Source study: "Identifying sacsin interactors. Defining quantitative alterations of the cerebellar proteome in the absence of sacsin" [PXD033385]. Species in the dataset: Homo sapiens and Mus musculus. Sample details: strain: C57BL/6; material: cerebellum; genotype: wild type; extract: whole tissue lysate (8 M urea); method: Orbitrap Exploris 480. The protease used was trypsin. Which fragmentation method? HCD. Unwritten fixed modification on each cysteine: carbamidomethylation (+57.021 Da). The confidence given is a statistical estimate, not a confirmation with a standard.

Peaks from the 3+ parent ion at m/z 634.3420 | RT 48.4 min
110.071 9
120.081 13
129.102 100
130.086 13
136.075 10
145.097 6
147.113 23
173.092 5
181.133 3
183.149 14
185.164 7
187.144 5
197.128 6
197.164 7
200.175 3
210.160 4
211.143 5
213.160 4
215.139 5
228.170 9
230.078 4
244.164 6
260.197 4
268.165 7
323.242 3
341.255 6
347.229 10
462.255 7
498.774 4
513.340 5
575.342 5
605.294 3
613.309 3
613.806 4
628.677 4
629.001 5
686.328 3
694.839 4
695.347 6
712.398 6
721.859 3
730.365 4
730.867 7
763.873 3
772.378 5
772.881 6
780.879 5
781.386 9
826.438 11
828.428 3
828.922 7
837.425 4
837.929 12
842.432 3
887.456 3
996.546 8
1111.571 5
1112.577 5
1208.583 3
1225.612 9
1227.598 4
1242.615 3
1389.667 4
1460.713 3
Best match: no reliable match